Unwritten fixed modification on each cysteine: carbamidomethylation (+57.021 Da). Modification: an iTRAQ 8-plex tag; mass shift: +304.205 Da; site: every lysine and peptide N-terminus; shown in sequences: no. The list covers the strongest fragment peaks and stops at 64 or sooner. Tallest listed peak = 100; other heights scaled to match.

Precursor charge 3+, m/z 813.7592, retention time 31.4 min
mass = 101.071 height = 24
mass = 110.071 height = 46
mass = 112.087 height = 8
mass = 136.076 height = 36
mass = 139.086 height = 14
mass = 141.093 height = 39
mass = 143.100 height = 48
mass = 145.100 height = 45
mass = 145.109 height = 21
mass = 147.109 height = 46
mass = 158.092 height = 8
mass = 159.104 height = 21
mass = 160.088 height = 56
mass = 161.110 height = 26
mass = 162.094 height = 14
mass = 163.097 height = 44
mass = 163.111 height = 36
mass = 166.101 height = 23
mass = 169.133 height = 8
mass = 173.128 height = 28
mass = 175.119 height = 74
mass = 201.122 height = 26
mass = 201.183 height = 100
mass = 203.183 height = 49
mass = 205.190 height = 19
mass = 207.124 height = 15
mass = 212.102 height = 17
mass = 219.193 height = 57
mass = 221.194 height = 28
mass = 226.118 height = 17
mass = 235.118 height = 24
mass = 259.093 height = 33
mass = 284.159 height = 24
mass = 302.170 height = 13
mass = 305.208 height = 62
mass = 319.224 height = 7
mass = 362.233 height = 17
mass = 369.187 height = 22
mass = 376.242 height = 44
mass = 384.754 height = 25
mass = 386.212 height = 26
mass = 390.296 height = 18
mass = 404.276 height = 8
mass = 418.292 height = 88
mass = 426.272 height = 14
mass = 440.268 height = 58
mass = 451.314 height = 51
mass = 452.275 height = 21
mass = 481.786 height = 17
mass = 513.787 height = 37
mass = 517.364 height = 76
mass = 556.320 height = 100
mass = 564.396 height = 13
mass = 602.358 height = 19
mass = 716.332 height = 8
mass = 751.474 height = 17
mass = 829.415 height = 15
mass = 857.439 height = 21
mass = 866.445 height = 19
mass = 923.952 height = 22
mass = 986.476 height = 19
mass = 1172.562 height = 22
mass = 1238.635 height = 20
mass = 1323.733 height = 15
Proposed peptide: IVPHQM(+15.99)IQWESVDGLPNR [confident, 99%]
Modified residues: oxidation on M6
Molecular formula: C101[13C]7H171N30[15N]O31S
Theoretical neutral mass: 2438.2683 Da
Matched intensity: 39%
Order taken from the database: P3-H4, I7-Q8, S11-D13, G14-L15, P16-N17
Annotation:
imm. Q: 101.071
imm. H: 110.071
imm. R-NH3: 112.087
y1-NH3: 158.092
y1: 175.119
cleaved tag: 305.208
y3-NH3: 369.187
b4++: 376.242
y3: 386.212
a1: 390.296
b1: 418.292
b5++: 440.268
b6++: 513.787
b2: 517.364
y5: 556.320
b4: 751.474
y8: 857.439
y9: 986.476
y10: 1172.562

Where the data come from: The sample was obtained from Microcystis aeruginosa. The study asks how phosphorus limitation changes the proteome of the bloom-forming cyanobacterium Microcystis aeruginosa FACHB-905 and its microcystin production. Cultures were grown for 7 days at 5.4, 0.054 or 0 mg/L phosphorus, and biological replicates were combined in one 8-plex iTRAQ experiment. The runs are the 15 SCX fractions of that single labelled mixture. Protease: trypsin. The spectra come from Q Exactive HF, and fragmentation was by HCD.